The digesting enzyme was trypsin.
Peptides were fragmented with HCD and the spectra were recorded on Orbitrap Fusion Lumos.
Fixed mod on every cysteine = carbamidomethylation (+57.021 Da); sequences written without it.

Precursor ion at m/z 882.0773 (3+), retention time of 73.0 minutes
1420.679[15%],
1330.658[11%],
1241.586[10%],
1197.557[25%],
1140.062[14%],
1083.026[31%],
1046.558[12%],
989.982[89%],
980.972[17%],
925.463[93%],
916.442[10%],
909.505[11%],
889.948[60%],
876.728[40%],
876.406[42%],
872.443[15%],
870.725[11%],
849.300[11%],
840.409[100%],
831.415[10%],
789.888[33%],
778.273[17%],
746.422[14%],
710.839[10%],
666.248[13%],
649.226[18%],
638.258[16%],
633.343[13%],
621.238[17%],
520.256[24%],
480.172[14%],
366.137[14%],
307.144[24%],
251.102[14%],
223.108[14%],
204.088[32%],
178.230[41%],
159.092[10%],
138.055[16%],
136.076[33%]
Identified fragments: y2+ at 307.14 | y4+ at 520.26 | y5+ at 633.34 | y6+ at 746.42 | y8+ at 1046.56 | y12+ at 1420.68 | y12++ at 710.84 | y14++ at 789.89 | y15++ at 840.41 | y16++ at 889.95 | y17++ at 925.46 | y18++ at 989.98 | y19++ at 1083.03 | y20++ at 1140.06 | y21++ at 1197.56 | b2+ at 251.10 | b3+ at 366.14 | b4+ at 480.17 | b5+ at 666.25 | y15-H2O++ at 831.42 | y17-H2O++ at 916.44 | y18-H2O++ at 980.97 | b5-NH3+ at 649.23 | b6-NH3+ at 778.27 | b7-NH3+ at 849.30 | a2+ at 223.11 | a5+ at 638.26 | precursor-NH3+++ at 876.41 | imm. Y at 136.08 | imm. W at 159.09
Match: YSDNWEAVTGTGSTEHYLINVCK
Conf.: confident
Mods: only the fixed ones
Molecular formula: C115H170N30O40S
Theoretical neutral mass: 2643.1911 Da
Error: +7.2 ppm
Cleavages seen: 14 of 22
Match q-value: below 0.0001
Neutral mass: 2643.210 Da